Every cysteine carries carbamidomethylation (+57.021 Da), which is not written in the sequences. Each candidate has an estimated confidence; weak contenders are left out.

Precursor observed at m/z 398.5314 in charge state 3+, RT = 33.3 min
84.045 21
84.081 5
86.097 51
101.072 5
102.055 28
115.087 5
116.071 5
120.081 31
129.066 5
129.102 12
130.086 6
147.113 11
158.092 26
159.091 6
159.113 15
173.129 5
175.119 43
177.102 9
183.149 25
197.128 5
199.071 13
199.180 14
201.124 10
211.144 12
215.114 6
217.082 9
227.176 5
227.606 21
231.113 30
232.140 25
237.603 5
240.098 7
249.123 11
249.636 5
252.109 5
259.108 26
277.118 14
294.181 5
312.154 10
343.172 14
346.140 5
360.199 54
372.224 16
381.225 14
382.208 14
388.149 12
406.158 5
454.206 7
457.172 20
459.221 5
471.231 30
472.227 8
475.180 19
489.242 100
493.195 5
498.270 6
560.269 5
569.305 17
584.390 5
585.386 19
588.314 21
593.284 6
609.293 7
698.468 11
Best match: EFESLVEQGR
Chance of being right: 0.99
Not ruled out: none
Molecular formula: C51H80N14O19
Mass error: -0.0 ppm
Bonds covered: 8 of 9
Precursor neutral mass: 1192.572 Da
Ion assignments: y1 = 175.12 | y2 = 232.14 | y3 = 360.20 | y4 = 489.24 | y5 = 588.31 | b2 = 277.12 | b3 = 406.16 | b4 = 493.20 | y1-NH3 = 158.09 | y2-NH3 = 215.11 | y3-NH3 = 343.17 | y4-H2O = 471.23 | b2-H2O = 259.11 | b3-H2O = 388.15 | b4-H2O = 475.18 | a1 = 102.06 | a2 = 249.12 | internal SL-CO = 173.13 | internal ES-H2O = 199.07 | internal SL = 201.12 | internal ES = 217.08 | imm. E-H2O = 84.05 | imm. L/I = 86.10 | imm. Q = 101.07 | imm. F = 120.08

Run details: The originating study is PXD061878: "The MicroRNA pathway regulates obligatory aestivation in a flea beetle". In terms of species, the sample is from Psylliodes chrysocephalus. Experimental condition: material: whole body, adult females (pool of 4). Proteolysis was carried out with trypsin. Instrument used: Q Exactive. Fragmentation used: HCD.